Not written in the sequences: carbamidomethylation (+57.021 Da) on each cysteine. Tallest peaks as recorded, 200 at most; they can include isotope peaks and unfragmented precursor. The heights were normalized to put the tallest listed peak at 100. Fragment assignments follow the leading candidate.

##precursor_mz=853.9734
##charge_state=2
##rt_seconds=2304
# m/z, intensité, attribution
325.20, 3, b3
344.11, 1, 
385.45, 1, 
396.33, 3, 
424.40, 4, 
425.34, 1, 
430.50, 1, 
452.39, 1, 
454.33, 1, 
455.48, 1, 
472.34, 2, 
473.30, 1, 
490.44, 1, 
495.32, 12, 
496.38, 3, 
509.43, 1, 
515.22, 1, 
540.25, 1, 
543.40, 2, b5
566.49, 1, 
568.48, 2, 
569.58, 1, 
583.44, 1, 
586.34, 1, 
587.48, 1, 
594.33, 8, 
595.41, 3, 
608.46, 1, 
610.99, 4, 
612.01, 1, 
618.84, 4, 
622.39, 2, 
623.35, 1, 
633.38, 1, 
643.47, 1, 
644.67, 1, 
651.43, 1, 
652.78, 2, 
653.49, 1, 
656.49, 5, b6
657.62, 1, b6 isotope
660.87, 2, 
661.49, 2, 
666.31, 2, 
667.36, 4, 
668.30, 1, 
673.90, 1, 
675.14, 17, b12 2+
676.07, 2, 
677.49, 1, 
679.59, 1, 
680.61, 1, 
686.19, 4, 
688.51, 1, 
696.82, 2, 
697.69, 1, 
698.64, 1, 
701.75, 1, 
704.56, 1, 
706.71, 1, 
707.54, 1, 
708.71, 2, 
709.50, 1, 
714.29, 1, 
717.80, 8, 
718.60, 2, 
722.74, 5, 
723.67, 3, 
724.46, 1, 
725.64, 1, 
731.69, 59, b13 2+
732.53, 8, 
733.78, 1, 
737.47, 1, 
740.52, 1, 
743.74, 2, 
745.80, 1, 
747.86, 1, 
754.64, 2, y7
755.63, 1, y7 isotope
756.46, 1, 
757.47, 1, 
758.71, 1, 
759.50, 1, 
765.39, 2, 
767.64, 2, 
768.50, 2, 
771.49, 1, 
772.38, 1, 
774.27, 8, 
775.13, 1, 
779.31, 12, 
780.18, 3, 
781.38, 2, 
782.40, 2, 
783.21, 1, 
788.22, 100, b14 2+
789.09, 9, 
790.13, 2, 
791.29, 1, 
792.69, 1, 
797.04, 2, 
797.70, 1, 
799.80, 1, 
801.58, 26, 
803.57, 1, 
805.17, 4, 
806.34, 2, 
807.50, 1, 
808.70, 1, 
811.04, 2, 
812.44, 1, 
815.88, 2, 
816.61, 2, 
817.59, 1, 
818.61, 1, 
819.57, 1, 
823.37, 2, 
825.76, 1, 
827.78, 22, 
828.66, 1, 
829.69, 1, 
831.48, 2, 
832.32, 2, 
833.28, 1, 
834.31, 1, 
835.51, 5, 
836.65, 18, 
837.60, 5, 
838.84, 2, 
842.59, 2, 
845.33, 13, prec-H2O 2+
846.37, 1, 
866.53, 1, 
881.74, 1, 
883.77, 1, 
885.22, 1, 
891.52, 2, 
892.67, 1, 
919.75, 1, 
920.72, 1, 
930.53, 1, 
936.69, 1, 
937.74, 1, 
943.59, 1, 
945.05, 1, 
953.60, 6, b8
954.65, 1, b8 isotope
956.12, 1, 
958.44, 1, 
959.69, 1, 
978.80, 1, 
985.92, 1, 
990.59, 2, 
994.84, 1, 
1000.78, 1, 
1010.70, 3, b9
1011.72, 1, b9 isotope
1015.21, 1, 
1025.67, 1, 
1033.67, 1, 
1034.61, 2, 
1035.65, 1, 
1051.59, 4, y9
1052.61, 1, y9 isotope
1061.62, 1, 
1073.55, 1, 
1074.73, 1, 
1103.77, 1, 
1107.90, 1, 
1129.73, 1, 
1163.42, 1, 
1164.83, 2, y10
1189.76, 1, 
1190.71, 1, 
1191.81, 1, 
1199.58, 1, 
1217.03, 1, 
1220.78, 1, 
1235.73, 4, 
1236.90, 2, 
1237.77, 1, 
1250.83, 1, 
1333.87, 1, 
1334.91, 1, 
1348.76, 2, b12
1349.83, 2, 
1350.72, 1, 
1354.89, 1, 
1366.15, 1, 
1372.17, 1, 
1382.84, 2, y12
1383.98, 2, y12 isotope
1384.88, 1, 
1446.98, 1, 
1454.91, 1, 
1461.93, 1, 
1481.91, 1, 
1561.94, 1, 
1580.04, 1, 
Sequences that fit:
1. KPVFAICHGPQLLIN (prob. 0.99)
Precursor mass error: -0.9 ppm | Bonds covered: 8 of 14 | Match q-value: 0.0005 | Source protein: General stress protein 18 (yfkM, P80876) | Position in protein: 98-112 | Species: Bacillus subtilis

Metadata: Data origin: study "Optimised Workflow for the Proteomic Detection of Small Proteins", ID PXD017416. The specimen is from Bacillus subtilis subsp. subtilis str. 168. Conditions of this sample: strain: 168 trp+; material: cells (intracellular proteins); extract: Lys-C digest; method: LTQ Orbitrap Elite, CID. For these spectra the fragmentation method was CID. Fragments were measured at unit resolution, so match them within 0.5 m/z.